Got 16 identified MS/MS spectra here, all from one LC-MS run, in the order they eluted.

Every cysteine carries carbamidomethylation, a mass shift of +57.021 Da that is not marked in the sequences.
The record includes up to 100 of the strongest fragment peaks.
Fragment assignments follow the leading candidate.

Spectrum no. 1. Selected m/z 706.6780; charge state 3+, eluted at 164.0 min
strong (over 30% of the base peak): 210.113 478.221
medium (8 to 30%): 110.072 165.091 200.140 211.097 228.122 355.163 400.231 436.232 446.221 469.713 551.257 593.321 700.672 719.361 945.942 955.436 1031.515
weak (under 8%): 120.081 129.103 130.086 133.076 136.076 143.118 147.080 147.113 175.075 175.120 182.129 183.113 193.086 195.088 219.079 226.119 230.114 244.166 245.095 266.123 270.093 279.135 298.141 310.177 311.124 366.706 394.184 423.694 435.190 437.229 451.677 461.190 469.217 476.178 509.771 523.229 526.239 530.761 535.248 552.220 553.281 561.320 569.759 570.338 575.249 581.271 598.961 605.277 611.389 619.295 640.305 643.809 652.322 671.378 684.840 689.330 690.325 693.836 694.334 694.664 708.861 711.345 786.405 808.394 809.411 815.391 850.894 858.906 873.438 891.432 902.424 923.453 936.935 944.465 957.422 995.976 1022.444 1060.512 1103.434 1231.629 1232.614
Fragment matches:
mz,ion
110.072,imm. H
175.120,y1
200.140,a2
298.141,b3-NH3
400.231,y3
435.190,b9-H2O^2+
437.229,y8^2+
535.248,b11-H2O^2+
570.338,y5
671.378,y6
684.840,y13^2+
700.672,precursor-H2O^3+
719.361,y14-H2O^2+
786.405,y7
815.391,y16^2+
850.894,b18-H2O^2+
858.906,y17^2+
873.438,y8
902.424,y18^2+
936.935,y19-H2O^2+
944.465,y9
945.942,y19^2+
1031.515,y10
1231.629,y12
Proposed peptides:
1) QVSSSSSSHSLSASDTGLPQR (confidence 99%)
Theoretical neutral mass: 2116.9985 Da; Bonds covered: 14 of 20; Order taken from the database: Q1-V2, S10-L11, G17-L18, P19-Q20

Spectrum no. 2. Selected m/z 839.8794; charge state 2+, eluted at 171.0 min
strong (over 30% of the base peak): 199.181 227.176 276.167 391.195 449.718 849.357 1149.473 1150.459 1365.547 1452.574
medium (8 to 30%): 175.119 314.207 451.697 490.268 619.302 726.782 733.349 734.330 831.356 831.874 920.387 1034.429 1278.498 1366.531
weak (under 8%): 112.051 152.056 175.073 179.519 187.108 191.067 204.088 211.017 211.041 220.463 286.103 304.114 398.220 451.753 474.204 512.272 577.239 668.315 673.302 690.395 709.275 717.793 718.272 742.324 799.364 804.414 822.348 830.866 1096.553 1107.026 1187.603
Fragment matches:
mz,ion
175.073,int(SS)
175.119,y1
199.181,a2
227.176,b2
276.167,y2
286.103,int(SSE-H2O)
304.114,int(SSE)
314.207,b3
391.195,y3
451.697,y8-H2O^2+
490.268,y4
512.272,b5-H2O
619.302,y5
717.793,y13-H2O^2+
718.272,y13-NH3^2+
726.782,y13^2+
734.330,y6
742.324,b7-NH3
830.866,precursor-H2O^2+
831.356,precursor-NH3^2+
849.357,y7
920.387,y8
1034.429,y9
1149.473,y10
1278.498,y11
1365.547,y12
1452.574,y13
Proposed peptides:
1) LLSSEDNADDEVDTR (confidence 99%)
Theoretical neutral mass: 1677.7330 Da; Bonds covered: 13 of 14; Order taken from the database: none

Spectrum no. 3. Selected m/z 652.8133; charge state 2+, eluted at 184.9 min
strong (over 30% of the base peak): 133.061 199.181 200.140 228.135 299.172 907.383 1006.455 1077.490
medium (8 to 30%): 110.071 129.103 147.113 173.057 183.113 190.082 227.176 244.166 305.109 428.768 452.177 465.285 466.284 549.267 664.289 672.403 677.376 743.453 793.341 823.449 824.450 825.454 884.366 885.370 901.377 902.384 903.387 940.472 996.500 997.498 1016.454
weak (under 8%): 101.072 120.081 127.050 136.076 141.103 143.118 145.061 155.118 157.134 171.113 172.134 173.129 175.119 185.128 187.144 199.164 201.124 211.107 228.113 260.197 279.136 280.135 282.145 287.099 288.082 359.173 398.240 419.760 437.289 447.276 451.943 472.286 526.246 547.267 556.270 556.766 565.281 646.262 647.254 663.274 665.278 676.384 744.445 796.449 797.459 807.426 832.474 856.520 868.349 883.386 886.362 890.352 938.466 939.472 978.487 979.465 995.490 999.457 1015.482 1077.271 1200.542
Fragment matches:
mz,ion
129.103,y1-H2O
147.113,y1
200.140,a2
211.107,b2-NH3
228.135,b2
260.197,y2
282.145,b3-NH3
299.172,b3
398.240,b4
549.267,y4
793.341,y6
890.352,y7-NH3
907.383,y7
1006.455,y8
1077.490,y9
Proposed peptides:
1) NLAVNEDCELK (confidence 99%)
Theoretical neutral mass: 1303.6078 Da; Bonds covered: 7 of 10; Order taken from the database: N1-L2, E6-D7, C8-E9

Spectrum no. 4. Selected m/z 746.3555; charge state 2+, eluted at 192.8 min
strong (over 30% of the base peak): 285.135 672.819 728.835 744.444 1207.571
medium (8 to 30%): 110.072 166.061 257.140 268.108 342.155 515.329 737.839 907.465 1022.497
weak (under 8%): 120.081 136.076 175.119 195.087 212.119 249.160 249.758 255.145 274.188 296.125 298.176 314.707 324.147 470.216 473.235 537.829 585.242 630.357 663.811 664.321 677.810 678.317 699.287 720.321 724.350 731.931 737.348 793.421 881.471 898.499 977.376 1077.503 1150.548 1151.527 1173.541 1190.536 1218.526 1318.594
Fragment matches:
mz,ion
110.072,imm. H
120.081,imm. F
136.076,imm. Y
175.119,y1
195.087,int(HG)
257.140,a2
274.188,y2
285.135,b2
324.147,b3-H2O
342.155,b3
470.216,b4
515.329,y4
585.242,b5
630.357,y5
663.811,y11-H2O^2+
672.819,y11^2+
699.287,b6
737.348,precursor-H2O^2+
737.839,precursor-NH3^2+
793.421,y6
907.465,y7
977.376,b8
1022.497,y8
1150.548,y9
1190.536,y10-NH3
1207.571,y10
1218.526,b10
Proposed peptides:
1) FHGQDNYDQLVR (confidence 99%)
Theoretical neutral mass: 1490.6902 Da; Bonds covered: 10 of 11; Order taken from the database: Q9-L10

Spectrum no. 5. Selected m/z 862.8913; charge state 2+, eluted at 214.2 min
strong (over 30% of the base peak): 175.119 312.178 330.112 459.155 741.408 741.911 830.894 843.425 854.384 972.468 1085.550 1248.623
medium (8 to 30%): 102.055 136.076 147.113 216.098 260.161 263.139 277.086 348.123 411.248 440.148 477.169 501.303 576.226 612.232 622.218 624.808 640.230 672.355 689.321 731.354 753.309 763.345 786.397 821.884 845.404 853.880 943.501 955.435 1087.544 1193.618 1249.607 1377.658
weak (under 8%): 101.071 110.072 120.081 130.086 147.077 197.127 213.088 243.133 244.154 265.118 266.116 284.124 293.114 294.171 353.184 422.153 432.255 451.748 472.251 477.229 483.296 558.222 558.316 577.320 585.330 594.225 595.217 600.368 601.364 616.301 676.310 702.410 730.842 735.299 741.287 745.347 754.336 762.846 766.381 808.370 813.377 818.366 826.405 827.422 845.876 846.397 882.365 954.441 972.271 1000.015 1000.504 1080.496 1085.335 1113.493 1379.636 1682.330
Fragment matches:
mz,ion
102.055,a1
110.072,imm. H
120.081,imm. F
136.076,imm. Y
175.119,y1
243.133,int(LE)
265.118,int(EY-CO)
277.086,int(M(+15.99)E)
284.124,b3-CH4SO
293.114,int(EY)
312.178,y2
330.112,b3-H2O
348.123,b3
411.248,y3
440.148,int(M(+15.99)EY)
459.155,b4-H2O
477.169,b4
558.316,y4
612.232,a5
616.301,y10-NH3^2+
622.218,b5-H2O
624.808,y10^2+
640.230,b5
672.355,y5
689.321,y11^2+
735.299,b6-H2O
753.309,b6
754.336,y12-NH3^2+
762.846,y12^2+
786.397,y6
826.405,y7-NH3
830.894,precursor-CH4SO^2+
843.425,y7
853.880,precursor-H2O^2+
854.384,precursor-NH3^2+
882.365,b7
954.441,y8-H2O
955.435,y8-NH3
972.468,y8
1085.550,y9
1248.623,y10
1377.658,y11
Proposed peptides:
1) EAM(+15.99)EYLEGNNFVHR (confidence 99%)
Theoretical neutral mass: 1723.7624 Da; Bonds covered: 12 of 13; Order taken from the database: E1-A2

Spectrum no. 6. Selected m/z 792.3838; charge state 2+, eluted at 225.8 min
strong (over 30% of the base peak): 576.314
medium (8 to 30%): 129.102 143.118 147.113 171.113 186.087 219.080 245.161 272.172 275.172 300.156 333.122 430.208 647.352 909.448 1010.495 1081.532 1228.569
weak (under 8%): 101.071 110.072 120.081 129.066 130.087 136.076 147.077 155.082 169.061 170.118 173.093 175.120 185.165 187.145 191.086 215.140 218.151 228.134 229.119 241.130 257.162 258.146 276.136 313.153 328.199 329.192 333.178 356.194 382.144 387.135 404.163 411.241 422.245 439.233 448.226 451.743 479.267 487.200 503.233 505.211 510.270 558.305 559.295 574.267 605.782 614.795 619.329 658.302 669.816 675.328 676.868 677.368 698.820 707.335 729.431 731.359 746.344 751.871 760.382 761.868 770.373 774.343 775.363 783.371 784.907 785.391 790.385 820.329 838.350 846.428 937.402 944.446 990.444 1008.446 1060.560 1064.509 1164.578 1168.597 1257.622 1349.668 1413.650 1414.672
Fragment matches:
mz,ion
101.071,imm. Q
120.081,imm. F
129.102,y1-H2O
130.087,y1-NH3
143.118,a2
147.113,y1
155.082,int(PG)
171.113,b2
173.093,int(AT)
186.087,int(GQ)
191.086,int(M(+15.99)A-CO)
219.080,int(M(+15.99)A)
228.134,b3
257.162,y2-H2O
258.146,y2-NH3
275.172,y2
276.136,int(FQ)
328.199,a4
333.122,int(GQM(+15.99))
356.194,b4
404.163,int(GQM(+15.99)A)
422.245,y3
430.208,int(PGFQ)
439.233,b5-CH4SO
479.267,y4
503.233,b5
510.270,b6-CH4SO
574.267,b6
576.314,y5
605.782,y11-H2O^2+
647.352,y6
669.816,y12-H2O^2+
675.328,y13-CH4SO^2+
698.820,y13-NH3^2+
707.335,y13^2+
760.382,precursor-CH4SO^2+
783.371,precursor-H2O^2+
909.448,y8
937.402,b9
944.446,b10-CH4SO
990.444,b10-H2O
1008.446,b10
1010.495,y9
1064.509,y10-NH3
1081.532,y10
1164.578,y11-CH4SO
1228.569,y11
1413.650,y13
Proposed peptides:
1) AVGQM(+15.99)ATDFAPGFQK (confidence 99%)
Theoretical neutral mass: 1582.7450 Da; Bonds covered: 12 of 14; Order taken from the database: A1-V2, D8-F9

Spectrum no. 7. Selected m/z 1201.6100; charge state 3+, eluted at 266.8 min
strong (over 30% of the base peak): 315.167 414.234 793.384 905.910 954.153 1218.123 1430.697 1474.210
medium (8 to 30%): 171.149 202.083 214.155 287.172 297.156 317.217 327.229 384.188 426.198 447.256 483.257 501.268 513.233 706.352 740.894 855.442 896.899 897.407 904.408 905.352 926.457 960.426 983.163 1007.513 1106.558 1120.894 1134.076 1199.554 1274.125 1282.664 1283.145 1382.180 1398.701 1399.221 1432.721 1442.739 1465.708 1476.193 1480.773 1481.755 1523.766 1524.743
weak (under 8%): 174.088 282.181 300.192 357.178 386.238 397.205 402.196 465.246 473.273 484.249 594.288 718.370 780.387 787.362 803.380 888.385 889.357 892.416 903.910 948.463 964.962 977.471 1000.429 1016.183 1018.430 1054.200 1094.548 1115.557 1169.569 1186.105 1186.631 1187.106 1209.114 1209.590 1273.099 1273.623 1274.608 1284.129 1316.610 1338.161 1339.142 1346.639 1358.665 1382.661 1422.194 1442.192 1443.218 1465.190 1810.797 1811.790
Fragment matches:
mz,ion
282.181,int(APL)
297.156,int(PAQ)
300.192,y3-NH3
315.167,int(NSL)
317.217,y3
384.188,int(SPAQ)
414.234,y4-H2O
426.198,int(PAQE)
594.288,int(PAQEPA)
718.370,y7
740.894,y14^2+
855.442,y8
964.962,y18^2+
1120.894,y32^3+
1134.076,y21^2+
1169.569,y22^2+
1186.105,y23-CH4SO^2+
1209.114,y23-H2O^2+
1209.590,y23-NH3^2+
1218.123,y23^2+
1273.623,y24-H2O^2+
1274.125,y24-NH3^2+
1338.161,y25-NH3^2+
1346.639,y25^2+
1382.180,y26^2+
1398.701,y27-CH4SO^2+
1422.194,y27-NH3^2+
1430.697,y27^2+
1443.218,b27^2+
1465.708,y28-NH3^2+
1474.210,y28^2+
1480.773,y14
1523.766,y29^2+
Proposed peptides:
1) NKNSLVSPAQEPAPLQTAM(+15.99)EPQTTVVHNATDGIK (confidence 90%)
Theoretical neutral mass: 3601.8046 Da; Bonds covered: 14 of 33; Order taken from the database: N1-K2, N3-L5, Q10-E11, P14-Q16, T17-E20, P21-V26, N28-D31, G32-K34

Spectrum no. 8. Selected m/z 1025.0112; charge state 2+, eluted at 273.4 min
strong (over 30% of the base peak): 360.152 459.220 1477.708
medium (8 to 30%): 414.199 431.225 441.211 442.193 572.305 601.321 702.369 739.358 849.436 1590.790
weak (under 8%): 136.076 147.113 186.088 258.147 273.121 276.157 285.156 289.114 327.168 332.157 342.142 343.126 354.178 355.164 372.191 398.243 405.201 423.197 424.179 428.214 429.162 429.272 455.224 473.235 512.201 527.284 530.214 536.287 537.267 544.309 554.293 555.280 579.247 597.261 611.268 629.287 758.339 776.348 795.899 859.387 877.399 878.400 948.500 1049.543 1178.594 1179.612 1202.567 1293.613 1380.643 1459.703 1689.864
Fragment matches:
mz,ion
147.113,y1
186.088,int(NA)
258.147,y2-H2O
273.121,int(SNA)
276.157,y2
285.156,int(NAV)
289.114,b3
332.157,a4
342.142,b4-H2O
343.126,b4-NH3
360.152,b4
372.191,int(SNAV)
398.243,int(NAVI)
405.201,y3
429.162,int(PSDE)
431.225,a5
441.211,b5-H2O
442.193,b5-NH3
459.220,b5
530.214,int(PSDET)
544.309,a6
554.293,b6-H2O
555.280,b6-NH3
572.305,b6
601.321,y5
702.369,y6
739.358,y13^2+
795.899,y14^2+
849.436,y7
948.500,y8
1049.543,y9
1178.594,y10
1293.613,y11
1380.643,y12
1459.703,y13-H2O
1477.708,y13
1590.790,y14
1689.864,y15
Proposed peptides:
1) SSNAVIPSDETVFTPVEEK (confidence 99%)
Theoretical neutral mass: 2047.9950 Da; Bonds covered: 15 of 18; Order taken from the database: S1-N3, P15-V16

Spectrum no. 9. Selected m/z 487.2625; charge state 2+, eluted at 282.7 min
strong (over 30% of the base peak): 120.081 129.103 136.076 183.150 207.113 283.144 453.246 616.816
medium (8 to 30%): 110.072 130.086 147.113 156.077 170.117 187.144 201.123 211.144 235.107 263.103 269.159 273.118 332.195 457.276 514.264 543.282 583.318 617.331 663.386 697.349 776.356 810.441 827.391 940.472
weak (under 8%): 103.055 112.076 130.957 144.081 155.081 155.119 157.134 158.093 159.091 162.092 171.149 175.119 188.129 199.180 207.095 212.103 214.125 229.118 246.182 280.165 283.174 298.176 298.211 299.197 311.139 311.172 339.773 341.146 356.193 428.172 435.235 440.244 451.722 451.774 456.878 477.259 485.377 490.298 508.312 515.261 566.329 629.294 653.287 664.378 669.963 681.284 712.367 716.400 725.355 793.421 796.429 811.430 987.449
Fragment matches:
mz,ion
110.072,imm. H
120.081,imm. F
136.076,imm. Y
156.077,y1
183.150,int(PI-CO)
201.123,int(SL)
211.144,int(PI)
269.159,y2
280.165,int(IPS-H2O)
283.144,a2
298.176,int(IPS)
311.139,b2
332.195,y6^2+
356.193,y3
435.235,y4-H2O
453.246,y4
508.312,int(PIPSL)
566.329,y5
663.386,y6
Proposed peptides:
1) FYPIPSLH (confidence 99%)
Theoretical neutral mass: 972.5069 Da; Bonds covered: 6 of 7; Order taken from the database: F1-Y2

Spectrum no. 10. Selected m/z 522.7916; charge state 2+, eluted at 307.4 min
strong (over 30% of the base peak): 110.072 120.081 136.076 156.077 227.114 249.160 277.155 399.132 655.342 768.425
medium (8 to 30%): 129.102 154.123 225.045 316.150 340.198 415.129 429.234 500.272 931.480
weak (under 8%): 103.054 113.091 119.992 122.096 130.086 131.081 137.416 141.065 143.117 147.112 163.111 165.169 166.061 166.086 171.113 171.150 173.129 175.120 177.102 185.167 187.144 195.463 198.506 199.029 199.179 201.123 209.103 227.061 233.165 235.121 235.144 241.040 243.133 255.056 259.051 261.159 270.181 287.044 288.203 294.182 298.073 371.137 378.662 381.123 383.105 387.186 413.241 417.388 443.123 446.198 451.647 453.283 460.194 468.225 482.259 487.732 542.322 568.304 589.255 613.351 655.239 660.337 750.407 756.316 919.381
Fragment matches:
mz,ion
110.072,imm. H
136.076,imm. Y
156.077,y1
173.129,int(IS-CO)
201.123,int(IS)
209.103,y2-H2O
227.114,y2
249.160,a2
277.155,b2
316.150,int(ISD)
340.198,y3
413.241,int(DLLA)
429.234,int(ISDL)
453.283,y4
568.304,y5
655.342,y6
768.425,y7
931.480,y8
Proposed peptides:
1) IYISDLLAH (confidence 99%)
Theoretical neutral mass: 1043.5651 Da; Bonds covered: 8 of 8; Order taken from the database: none

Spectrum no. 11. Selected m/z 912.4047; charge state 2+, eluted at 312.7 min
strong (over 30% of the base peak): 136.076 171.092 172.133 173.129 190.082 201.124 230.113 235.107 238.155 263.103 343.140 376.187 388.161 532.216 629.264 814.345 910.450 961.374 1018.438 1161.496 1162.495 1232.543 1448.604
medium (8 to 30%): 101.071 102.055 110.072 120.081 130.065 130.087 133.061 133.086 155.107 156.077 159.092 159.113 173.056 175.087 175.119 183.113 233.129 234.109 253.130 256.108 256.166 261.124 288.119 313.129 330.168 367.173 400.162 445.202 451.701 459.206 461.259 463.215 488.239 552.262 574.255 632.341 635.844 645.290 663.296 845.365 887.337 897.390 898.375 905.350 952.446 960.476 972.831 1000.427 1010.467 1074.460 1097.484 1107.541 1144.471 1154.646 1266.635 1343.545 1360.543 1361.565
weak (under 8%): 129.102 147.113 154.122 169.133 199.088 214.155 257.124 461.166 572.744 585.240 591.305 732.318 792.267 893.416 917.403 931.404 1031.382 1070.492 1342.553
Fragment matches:
mz,ion
101.071,imm. Q
102.055,imm. E
110.072,imm. H
120.081,imm. F
133.061,y1
230.113,y2
235.107,a2
263.103,b2
288.119,int(SEA)
367.173,y3
376.187,b3
400.162,int(FDH)
445.202,b4-H2O
463.215,b4
572.744,y10-NH3^2+
574.255,b5-H2O
629.264,y5
645.290,b6-H2O
663.296,b6
732.318,b7-H2O
814.345,y7
961.374,y8
1010.467,b9
1074.460,y9
1144.471,y10-NH3
1161.496,y10
1162.495,y10 13C
1232.543,y11
1343.545,y12-H2O
1361.565,y12
1448.604,y13
Proposed peptides:
1) DFLSEASIM(+15.99)GQFDHPN (confidence 99%)
Theoretical neutral mass: 1822.7832 Da; Bonds covered: 12 of 15; Order taken from the database: D1-F2, G10-Q11, F12-D13

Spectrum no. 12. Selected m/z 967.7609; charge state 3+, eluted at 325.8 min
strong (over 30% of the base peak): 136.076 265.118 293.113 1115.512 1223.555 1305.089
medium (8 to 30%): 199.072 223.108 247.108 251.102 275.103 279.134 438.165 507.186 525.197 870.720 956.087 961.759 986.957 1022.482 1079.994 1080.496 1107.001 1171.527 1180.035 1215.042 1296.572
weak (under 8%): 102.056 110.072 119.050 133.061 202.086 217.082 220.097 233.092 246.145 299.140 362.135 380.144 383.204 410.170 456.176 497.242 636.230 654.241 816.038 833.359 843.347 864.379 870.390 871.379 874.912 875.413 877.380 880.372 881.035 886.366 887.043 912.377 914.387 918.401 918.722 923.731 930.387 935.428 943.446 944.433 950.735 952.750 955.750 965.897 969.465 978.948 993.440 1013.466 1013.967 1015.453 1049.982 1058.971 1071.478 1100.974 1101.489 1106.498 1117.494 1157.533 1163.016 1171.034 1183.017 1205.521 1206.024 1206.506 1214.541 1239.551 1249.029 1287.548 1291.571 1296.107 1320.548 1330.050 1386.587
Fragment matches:
mz,ion
102.056,a1
110.072,imm. H
136.076,imm. Y
265.118,a2
275.103,b2-H2O
293.113,b2
438.165,b3-H2O
456.176,b3
525.197,b4-H2O
654.241,b5-H2O
816.038,y21^3+
870.390,y22^3+
870.720,y22^3+ 13C
874.912,y14^2+
875.413,y14^2+ 13C
943.446,y15^2+
961.759,precursor-H2O^3+
986.957,y16^2+
993.440,y8
1013.466,y17-H2O^2+
1013.967,y17-NH3^2+
1022.482,y17^2+
1071.478,y18-NH3^2+
1079.994,y18^2+
1080.496,y18^2+ 13C
1106.498,y19-H2O^2+
1107.001,y19-NH3^2+
1115.512,y19^2+
1171.034,y20-H2O^2+
1171.527,y20-NH3^2+
1180.035,y20^2+
1214.541,y21-H2O^2+
1215.042,y21-NH3^2+
1223.555,y21^2+
1296.107,y22-H2O^2+
1296.572,y22-NH3^2+
1305.089,y22^2+
1386.587,y23^2+
Proposed peptides:
1) EYYSEADASHCIQQILEAVLHCHQ (confidence 90%)
Theoretical neutral mass: 2900.2858 Da; Bonds covered: 11 of 23; Order taken from the database: C11-L16, E17-Q24

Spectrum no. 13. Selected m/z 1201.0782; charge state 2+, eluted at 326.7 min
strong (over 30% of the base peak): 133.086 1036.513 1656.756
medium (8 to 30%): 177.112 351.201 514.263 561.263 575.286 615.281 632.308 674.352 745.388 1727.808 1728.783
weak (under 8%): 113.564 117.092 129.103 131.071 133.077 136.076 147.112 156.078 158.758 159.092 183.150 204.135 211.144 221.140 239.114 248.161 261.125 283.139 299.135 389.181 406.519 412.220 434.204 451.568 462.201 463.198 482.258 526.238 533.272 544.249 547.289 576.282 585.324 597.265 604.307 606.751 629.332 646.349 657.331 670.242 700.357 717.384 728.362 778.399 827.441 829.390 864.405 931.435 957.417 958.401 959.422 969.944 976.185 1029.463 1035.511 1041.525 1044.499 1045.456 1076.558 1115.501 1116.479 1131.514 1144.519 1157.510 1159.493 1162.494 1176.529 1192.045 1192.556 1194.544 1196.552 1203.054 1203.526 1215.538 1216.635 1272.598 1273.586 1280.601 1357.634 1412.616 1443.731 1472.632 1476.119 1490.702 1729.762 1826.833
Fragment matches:
mz,ion
129.103,y1-H2O
136.076,imm. Y
147.112,y1
159.092,imm. W
183.150,a2
204.135,y2
211.144,b2
299.135,int(PSN)
351.201,y3
412.220,b4
462.201,int(PSNY)
514.263,y4
547.289,a5
561.263,int(PSNYV)
575.286,b5
632.308,int(PSNYVA)
657.331,b6-NH3
674.352,b6
700.357,y5
728.362,b7-NH3
745.388,b7
829.390,y6
864.405,y15^2+
1029.463,y8
1044.499,b10
1131.514,b11
1144.519,y20^2+
1157.510,y9
1192.045,precursor-H2O^2+
1192.556,precursor-NH3^2+
1357.634,y11
1443.731,b14
1656.756,y14
1727.808,y15
1826.833,y16
Proposed peptides:
1) IPSNYVAPSDSIQAEEWYFGK (confidence 99%)
Theoretical neutral mass: 2400.1274 Da; Bonds covered: 17 of 20; Order taken from the database: S3-N4, P8-D10

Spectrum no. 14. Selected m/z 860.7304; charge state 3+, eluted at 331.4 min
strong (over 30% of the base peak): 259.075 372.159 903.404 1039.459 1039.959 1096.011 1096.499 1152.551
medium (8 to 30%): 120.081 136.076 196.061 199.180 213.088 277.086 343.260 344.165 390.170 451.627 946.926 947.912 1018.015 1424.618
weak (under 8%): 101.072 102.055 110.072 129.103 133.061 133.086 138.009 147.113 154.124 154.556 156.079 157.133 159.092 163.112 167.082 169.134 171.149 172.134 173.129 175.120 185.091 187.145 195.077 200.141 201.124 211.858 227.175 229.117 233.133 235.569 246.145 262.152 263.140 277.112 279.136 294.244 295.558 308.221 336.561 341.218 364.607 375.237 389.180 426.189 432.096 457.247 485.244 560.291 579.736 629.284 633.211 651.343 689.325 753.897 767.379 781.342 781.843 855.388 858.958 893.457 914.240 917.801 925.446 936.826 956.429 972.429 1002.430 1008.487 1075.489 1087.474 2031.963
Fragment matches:
mz,ion
101.072,imm. Q
102.055,a1
110.072,imm. H
120.081,imm. F
167.082,int(SP-H2O)
173.129,int(SI-CO)
175.120,y1
185.091,int(SP)
199.180,int(LI-CO)
201.124,int(SI)
213.088,b2-CH4SO
227.175,int(LI)
259.075,b2-H2O
277.086,b2
372.159,b3-H2O
375.237,y3
390.170,b3
485.244,b4-H2O
651.343,y5
781.342,y13^2+
781.843,y13^2+ 13C
855.388,b8-NH3
903.404,y15^2+
946.926,y16^2+
1002.430,y17-NH3^2+
1008.487,y8
1039.459,y18^2+
1039.959,y18^2+ 13C
1087.474,y19-NH3^2+
1096.011,y19^2+
1152.551,y20^2+
1424.618,y12
Proposed peptides:
1) EM(+15.99)LIGQSPFHGDDEDELFESIR (confidence 99%)
Theoretical neutral mass: 2579.1486 Da; Bonds covered: 11 of 21; Order taken from the database: E1-M2, G5-Q6, P8-F9, G11-E14, D15-L17, F18-E19, S20-I21

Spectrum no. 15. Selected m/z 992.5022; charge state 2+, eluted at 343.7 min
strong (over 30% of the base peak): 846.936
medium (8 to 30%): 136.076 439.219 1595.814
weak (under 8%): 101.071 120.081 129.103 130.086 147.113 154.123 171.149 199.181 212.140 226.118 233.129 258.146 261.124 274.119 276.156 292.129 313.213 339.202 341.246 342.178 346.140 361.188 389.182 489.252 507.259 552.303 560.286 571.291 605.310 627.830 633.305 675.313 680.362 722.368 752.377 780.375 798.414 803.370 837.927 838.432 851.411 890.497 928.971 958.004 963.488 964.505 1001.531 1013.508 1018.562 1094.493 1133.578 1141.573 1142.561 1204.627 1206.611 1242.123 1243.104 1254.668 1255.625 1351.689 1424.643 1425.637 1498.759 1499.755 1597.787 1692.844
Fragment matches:
mz,ion
101.071,a2
120.081,imm. F
129.103,y1-H2O
130.086,y1-NH3
136.076,imm. Y
147.113,y1
226.118,int(QP)
233.129,int(YP-CO)
258.146,y2-H2O
261.124,int(YP)
274.119,b3-H2O
276.156,y2
292.129,b3
339.202,int(QPI)
361.188,a4
389.182,b4
439.219,y3
489.252,int(PPFF)
552.303,y4
560.286,int(PPFFA)
605.310,a6
633.305,b6
675.313,int(PPFFAD)
680.362,y5
752.377,a7
780.375,b7
798.414,y13^2+
837.927,y14-H2O^2+
838.432,y14-NH3^2+
846.936,y14^2+
851.411,b8
890.497,y7
1001.531,y8-NH3
1018.562,y8
1094.493,b10
1133.578,y9
1204.627,y10
1351.689,y11
1498.759,y12
1499.755,y12 13C
1595.814,y13
Proposed peptides:
1) AGYPPFFADQPIQIYEK (confidence 99%)
Theoretical neutral mass: 1982.9778 Da; Bonds covered: 13 of 16; Order taken from the database: A1-Y3, P11-I12

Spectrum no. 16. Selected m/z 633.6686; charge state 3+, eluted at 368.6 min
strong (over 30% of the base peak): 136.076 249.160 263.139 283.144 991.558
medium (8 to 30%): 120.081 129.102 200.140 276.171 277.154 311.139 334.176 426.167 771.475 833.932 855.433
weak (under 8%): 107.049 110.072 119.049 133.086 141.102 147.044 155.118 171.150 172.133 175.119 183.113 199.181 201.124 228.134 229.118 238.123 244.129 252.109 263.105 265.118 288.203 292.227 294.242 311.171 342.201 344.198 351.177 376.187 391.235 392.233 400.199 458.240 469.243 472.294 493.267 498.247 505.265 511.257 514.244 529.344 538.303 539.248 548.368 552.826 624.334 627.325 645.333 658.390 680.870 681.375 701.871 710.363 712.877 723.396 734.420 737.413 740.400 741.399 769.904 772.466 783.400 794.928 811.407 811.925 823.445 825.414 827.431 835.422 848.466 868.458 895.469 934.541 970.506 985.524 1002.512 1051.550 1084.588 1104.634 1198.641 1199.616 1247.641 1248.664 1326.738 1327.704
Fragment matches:
mz,ion
110.072,imm. H
120.081,imm. F
136.076,imm. Y
201.124,int(DL-CO)
229.118,int(DL)
249.160,int(IY-CO)
252.109,int(HN)
263.105,int(FD)
263.139,y2
276.171,int(FK)
277.154,int(IY)
283.144,a2
311.139,b2
311.171,int(NPV)
342.201,int(DLI)
344.198,int(PVF)
351.177,int(VHN)
376.187,int(FDL)
391.235,y3
400.199,int(YVH)
426.167,b3
458.240,int(NPVF)
472.294,int(PVFK)
493.267,y8^2+
505.265,int(DLIY)
511.257,a4
514.244,int(YVHN)
538.303,y4
539.248,b4
624.334,y10^2+
680.870,y11^2+
681.375,y11^2+ 13C
734.420,y6
737.413,y12^2+
794.928,y13^2+
848.466,y7
868.458,y14^2+
985.524,y8
1084.588,y9
1247.641,y10
Proposed peptides:
1) YFDLIYVHNPVFKPF (confidence 99%)
Theoretical neutral mass: 1897.9767 Da; Bonds covered: 12 of 14; Order taken from the database: P10-V11, P14-F15

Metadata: The sample was taken from Homo sapiens. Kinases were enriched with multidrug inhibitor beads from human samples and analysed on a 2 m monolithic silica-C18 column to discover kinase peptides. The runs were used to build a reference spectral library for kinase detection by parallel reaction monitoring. Kinase enrichment with multidrug inhibitor beads (MIB), tryptic digestion, LC-MS/MS on a 2 m monolithic silica-C18 column with a Q Exactive, data-dependent acquisition. Recorded for this sample: extract: multidrug inhibitor bead kinase enrichment; method: 2 m monolithic silica-C18 column, Q Exactive. Fragmentation used: HCD.